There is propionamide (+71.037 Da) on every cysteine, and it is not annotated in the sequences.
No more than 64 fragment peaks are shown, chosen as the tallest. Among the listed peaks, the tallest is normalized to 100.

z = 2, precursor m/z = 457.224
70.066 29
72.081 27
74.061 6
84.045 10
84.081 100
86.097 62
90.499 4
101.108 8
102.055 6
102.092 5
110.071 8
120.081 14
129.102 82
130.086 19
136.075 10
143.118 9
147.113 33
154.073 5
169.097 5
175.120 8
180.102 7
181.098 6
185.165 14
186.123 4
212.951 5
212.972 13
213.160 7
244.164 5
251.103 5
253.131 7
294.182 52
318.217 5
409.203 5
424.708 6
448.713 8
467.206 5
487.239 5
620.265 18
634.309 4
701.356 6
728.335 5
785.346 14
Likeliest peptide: KGFGDDFK (99%)
Mods: none
Chemical formula: C42H60N10O13
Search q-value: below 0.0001
Source protein: Beta-hexosaminidase subunit alpha (HEXA, Q0V8R6)
Position in protein: 342-349
Protein's organism: Bos taurus
Precursor neutral mass: 912.433 Da
Stretches of unproven order: F3-D5
Peaks accounted for:
ion	m/z
imm. K-NH3	84.081
a1	101.108
imm. F	120.081
y1-H2O	129.102
y1-NH3	130.086
y1	147.113
b2-NH3	169.097
b2	186.123
y2	294.182
y3	409.203
precursor-NH3 2+	448.713
b6	620.265
y6	728.335
y7	785.346

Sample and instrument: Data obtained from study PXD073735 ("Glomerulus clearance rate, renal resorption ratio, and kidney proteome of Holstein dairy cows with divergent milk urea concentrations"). Derived from Bos taurus. Sample details: strain: German Holstein; material: kidney cortex and medulla; medium: total mixed ration, 15% crude protein. Peptides were generated by digestion with trypsin. What were the spectra measured on? Q Exactive HF.